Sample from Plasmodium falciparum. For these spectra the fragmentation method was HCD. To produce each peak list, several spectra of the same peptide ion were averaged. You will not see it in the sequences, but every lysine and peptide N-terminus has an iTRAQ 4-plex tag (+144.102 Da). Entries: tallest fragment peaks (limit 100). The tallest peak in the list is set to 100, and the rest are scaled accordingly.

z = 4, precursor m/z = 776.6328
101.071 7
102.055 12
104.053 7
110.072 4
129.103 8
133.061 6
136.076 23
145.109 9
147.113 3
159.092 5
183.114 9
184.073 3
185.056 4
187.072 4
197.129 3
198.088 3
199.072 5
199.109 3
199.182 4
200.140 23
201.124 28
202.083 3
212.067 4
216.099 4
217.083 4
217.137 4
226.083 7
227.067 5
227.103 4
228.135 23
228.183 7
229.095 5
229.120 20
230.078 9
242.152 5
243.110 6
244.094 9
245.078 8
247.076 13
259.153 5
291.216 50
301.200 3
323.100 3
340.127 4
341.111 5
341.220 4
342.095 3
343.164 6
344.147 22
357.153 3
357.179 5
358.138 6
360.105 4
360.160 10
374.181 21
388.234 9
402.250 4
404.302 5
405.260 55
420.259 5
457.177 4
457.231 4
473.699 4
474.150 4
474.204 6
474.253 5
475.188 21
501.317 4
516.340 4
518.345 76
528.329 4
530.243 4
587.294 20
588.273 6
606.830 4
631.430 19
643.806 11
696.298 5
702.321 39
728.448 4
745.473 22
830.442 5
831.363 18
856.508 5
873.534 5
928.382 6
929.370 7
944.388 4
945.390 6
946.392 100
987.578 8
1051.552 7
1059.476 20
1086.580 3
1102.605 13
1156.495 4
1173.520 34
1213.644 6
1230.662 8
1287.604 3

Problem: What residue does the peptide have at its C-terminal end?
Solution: The residue is lysine (K).

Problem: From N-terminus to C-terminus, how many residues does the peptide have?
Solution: 24 amino acid residues.

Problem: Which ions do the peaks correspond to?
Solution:
101.07: imm Q
102.06: imm E
104.05: imm M
145.11: cleaved tag
200.14: int. IN-CO
201.12: int. DI-CO
202.08: int. ND-CO
216.10: int. QD-CO
217.08: int. DE-CO
227.07: int. DE-H2O
228.14: int. IN
229.12: int. DI
230.08: int. ND
242.15: int. IQ
243.11: int. NQ
244.09: int. QD
245.08: int. DE
247.08: int. MD
259.15: b1
291.22: y1
341.22: int. INI
342.10: int. DED-H2O
343.16: int. DIN
344.15: int. DLD
357.15: b2-NH3
357.18: int. DIQ
358.14: int. QDN
360.11: int. DED
360.16: int. IMD
374.18: b2
388.23: y2-NH3
405.26: y2
457.23: int. DLDI
474.15: int. NDED
474.20: int. NIMD
475.19: int. MDLD
501.32: y3-NH3
518.35: y3
587.29: b4
606.83: y9-H2O(2+)
631.43: y4
702.32: b5
728.45: y5-NH3
745.47: y5
831.36: b6
856.51: y6-NH3
873.53: y6
928.38: b7-H2O
929.37: b7-NH3
946.39: b7
987.58: y7
1059.48: b8
1102.61: y8
1156.50: b9-NH3
1173.52: b9
1213.64: y9-NH3
1230.66: y9

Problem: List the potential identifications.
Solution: NDVNDEDINIMDLDIQDNQNILNK
Est. probability: 99%

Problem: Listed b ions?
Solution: b1, b2, b4, b5, b6, b7, b8 and b9.

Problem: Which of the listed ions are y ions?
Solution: y1, y2, y3, y4, y5, y6, y7, y8 and y9.

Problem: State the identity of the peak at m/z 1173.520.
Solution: You are looking at b9 at m/z 1173.520, which corresponds to the first 9 residues (NDVNDEDIN), charge 1+.